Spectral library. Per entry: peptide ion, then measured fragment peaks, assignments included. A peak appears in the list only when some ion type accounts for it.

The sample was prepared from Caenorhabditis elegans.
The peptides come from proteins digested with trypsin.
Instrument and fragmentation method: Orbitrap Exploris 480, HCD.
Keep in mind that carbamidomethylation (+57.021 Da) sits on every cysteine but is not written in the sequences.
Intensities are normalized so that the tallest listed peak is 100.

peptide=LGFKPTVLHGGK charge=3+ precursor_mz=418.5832
120.08,41 <imm. F> | 129.10,100 <y1-H2O> | 130.09,12 <y1-NH3> | 143.12,6 <a2> | 147.11,26 <y1> | 171.11,12 <b2> | 199.61,7 <y4(2+)> | 204.13,3 <y2> | 256.15,4 <y5(2+)> | 261.16,22 <y3>
361.88,2 <y10(3+)> | 380.20,4 <y4-H2O> | 380.89,10 <y11(3+)> | 395.73,4 <y8-H2O(2+)> | 398.21,21 <y4> | 404.74,17 <y8(2+)> | 468.78,9 <y9(2+)> | 511.30,10 <y5> | 561.82,2 <y11-H2O(2+)> | 570.83,22 <y11(2+)>
610.37,5 <y6> | 644.37,6 <b6> | 711.41,7 <y7> | 743.44,9 <b7> | 790.45,5 <y8-H2O> | 808.46,44 <y8> | 856.53,3 <b8>
Conf.: 0.99